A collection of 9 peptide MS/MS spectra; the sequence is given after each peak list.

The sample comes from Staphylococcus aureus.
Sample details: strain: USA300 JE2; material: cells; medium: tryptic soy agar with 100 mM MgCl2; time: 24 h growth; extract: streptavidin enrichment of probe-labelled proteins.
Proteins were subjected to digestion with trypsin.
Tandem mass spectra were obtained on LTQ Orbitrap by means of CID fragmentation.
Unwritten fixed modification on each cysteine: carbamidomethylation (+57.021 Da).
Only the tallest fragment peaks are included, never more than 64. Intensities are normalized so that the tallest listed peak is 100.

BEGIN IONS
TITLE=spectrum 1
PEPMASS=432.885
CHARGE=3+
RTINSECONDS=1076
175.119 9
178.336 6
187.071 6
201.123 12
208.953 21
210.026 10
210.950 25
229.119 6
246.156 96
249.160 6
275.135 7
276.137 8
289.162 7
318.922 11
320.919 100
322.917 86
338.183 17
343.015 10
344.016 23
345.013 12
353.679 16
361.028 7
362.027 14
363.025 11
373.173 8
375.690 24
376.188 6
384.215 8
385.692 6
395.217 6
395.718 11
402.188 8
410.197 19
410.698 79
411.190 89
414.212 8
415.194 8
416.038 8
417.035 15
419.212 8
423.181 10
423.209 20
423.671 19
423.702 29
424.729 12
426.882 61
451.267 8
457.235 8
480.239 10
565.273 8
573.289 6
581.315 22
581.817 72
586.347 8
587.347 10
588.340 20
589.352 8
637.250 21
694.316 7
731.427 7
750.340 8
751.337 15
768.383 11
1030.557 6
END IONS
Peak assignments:
175.119,y1
338.183,y2
353.679,y6-H2O 2+
373.173,b7 2+
426.882,p-H2O 3+
451.267,y3
480.239,b9 2+
573.289,b5
Suggested sequence: SKDEIGDTIYR
Assignment confidence: strong
Close rivals: none

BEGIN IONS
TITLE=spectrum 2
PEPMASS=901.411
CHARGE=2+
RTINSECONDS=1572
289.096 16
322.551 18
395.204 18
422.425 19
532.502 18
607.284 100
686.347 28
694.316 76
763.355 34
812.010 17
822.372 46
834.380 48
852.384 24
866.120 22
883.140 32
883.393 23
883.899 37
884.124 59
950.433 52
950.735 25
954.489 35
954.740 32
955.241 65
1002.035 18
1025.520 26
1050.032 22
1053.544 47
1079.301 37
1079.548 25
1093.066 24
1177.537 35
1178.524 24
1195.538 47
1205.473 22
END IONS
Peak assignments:
395.204,y3
607.284,y5
694.316,y6
763.355,y13 2+
822.372,y7
834.380,b7-H2O
852.384,b7
950.433,y8
1195.538,b10
Suggested sequence: EFYGQNIQQSPDYGR
Assignment confidence: very strong
Close rivals: none

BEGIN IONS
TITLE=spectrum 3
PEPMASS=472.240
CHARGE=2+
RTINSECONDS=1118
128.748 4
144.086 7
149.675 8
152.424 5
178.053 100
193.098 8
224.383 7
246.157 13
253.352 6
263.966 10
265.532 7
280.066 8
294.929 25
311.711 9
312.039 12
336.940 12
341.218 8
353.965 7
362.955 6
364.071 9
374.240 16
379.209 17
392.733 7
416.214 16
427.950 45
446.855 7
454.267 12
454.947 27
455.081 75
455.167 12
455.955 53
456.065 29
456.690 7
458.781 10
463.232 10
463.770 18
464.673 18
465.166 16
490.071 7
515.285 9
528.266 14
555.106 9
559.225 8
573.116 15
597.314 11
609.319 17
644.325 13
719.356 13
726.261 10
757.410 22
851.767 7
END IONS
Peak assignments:
379.209,y7 2+
416.214,y4
463.232,p-H2O 2+
515.285,y5
528.266,b5
644.325,y6
757.410,y7
Suggested sequence: GEIEVPGDK
Assignment confidence: strong
Close rivals: none

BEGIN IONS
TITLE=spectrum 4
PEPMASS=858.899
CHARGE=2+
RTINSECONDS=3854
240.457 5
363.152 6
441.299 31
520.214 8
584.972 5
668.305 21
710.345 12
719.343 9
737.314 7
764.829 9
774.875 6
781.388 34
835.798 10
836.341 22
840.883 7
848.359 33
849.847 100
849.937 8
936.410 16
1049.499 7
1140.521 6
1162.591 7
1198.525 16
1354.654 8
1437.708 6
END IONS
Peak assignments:
363.152,y3
668.305,b6
737.314,y6
781.388,b7
848.359,y7-NH3
936.410,y8
1049.499,y9
1140.521,b10
1354.654,b12
Suggested sequence: (-17.03)-QIWEGAIAQCLTTQD
Assignment confidence: strong
Close rivals: none

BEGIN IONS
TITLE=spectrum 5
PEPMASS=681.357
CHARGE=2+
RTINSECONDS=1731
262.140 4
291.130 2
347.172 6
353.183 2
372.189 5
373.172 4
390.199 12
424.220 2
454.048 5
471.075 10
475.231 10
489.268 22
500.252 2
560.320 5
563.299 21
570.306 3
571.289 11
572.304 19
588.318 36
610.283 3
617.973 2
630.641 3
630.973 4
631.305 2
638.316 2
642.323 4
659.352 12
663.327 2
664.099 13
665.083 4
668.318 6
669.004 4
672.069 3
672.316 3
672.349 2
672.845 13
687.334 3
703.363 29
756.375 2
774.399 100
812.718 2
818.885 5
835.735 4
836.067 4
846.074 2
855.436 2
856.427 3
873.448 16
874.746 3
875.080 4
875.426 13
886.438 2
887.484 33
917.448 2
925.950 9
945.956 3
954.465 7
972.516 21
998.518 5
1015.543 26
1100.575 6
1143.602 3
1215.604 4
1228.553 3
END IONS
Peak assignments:
262.140,y2
347.172,b3
372.189,y3-H2O
373.172,y3-NH3
390.199,y3
475.231,b4
489.268,y4
560.320,a5
563.299,y10-H2O 2+
570.306,b5-H2O
571.289,b5-NH3
572.304,y10 2+
588.318,b5
642.323,b6-NH3
659.352,b6
672.349,p-H2O 2+
672.845,p-NH3 2+
703.363,y6
756.375,b7-H2O
774.399,y7
855.436,b8-H2O
856.427,b8-NH3
873.448,b8
887.484,y8
972.516,b9
998.518,y9-NH3
1015.543,y9
1100.575,b10
1143.602,y10
1215.604,b11
Suggested sequence: FAQQIADVVQDK
Assignment confidence: very strong
Close rivals: none

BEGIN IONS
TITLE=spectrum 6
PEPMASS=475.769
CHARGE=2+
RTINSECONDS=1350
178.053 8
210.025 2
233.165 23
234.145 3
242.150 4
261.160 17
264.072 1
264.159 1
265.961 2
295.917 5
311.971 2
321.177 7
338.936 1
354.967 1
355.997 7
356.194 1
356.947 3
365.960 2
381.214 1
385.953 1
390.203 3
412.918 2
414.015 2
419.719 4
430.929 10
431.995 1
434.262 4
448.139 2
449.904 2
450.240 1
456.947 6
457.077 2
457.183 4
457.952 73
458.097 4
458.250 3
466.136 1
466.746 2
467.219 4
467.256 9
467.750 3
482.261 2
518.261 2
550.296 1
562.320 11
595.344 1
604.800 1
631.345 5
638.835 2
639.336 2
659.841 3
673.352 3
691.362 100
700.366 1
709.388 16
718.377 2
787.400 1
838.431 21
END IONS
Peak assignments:
242.150,b2
356.194,b3
381.214,y3
467.256,p-NH3 2+
482.261,y4
595.344,y5
709.388,y6
787.400,b7-NH3
Suggested sequence: LQNITSFK
Assignment confidence: strong
Close rivals: none

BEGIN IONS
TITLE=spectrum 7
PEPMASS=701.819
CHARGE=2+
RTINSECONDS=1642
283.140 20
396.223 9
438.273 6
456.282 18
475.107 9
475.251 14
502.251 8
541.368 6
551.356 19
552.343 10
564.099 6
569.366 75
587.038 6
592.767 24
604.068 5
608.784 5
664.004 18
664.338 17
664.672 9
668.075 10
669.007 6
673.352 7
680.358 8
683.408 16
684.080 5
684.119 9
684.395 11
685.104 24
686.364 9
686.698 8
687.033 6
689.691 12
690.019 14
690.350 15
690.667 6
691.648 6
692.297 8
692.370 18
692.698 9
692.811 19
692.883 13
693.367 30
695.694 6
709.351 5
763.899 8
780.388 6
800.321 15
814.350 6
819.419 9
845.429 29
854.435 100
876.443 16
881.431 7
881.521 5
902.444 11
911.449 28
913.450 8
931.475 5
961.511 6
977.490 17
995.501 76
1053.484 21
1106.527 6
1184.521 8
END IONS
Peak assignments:
592.767,y12 2+
692.811,p-H2O 2+
709.351,y7
780.388,y8
881.431,y9
1053.484,y11
1184.521,y12
Suggested sequence: AFMGDTADGYAGVK
Assignment confidence: strong
Close rivals: none

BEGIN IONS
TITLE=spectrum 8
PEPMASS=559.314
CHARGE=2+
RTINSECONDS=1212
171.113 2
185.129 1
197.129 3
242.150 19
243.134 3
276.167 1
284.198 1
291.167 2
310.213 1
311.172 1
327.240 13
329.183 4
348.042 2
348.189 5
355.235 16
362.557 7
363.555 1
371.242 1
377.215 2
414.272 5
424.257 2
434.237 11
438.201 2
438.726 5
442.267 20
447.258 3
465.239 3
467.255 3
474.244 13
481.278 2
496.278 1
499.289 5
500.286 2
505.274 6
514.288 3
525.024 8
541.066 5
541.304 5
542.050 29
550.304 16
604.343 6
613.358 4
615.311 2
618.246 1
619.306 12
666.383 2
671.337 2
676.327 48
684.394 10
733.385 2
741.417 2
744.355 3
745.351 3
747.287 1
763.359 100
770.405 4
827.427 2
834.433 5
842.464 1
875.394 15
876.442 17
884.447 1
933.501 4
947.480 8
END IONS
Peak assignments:
185.129,b2
276.167,y2
284.198,b3
377.215,y3
434.237,y4
467.255,y9 2+
496.278,b5-H2O
505.274,y5
514.288,b5
604.343,y6
613.358,b6
666.383,b7-H2O
684.394,b7
733.385,y7
741.417,b8
834.433,y8
842.464,b9
933.501,y9
Suggested sequence: AIVTEVAGTTR
Assignment confidence: very strong
Close rivals: none

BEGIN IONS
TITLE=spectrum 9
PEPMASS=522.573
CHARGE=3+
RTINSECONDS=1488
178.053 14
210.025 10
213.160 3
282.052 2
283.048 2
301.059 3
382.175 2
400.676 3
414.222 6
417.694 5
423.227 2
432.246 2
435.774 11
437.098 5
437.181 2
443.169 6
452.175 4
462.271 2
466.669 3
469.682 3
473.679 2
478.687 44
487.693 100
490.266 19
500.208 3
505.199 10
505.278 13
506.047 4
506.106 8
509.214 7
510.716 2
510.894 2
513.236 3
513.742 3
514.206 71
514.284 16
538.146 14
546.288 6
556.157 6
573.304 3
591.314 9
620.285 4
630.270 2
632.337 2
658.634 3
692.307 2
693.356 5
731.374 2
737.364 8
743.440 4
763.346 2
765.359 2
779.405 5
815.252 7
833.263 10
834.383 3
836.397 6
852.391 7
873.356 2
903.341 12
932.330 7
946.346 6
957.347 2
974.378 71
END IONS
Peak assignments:
432.246,y4
437.181,b7 2+
510.716,b8 2+
546.288,y5
630.270,b5
693.356,y6
873.356,b7
Suggested sequence: FDHVMNEFNGEVK
Assignment confidence: strong
Close rivals: none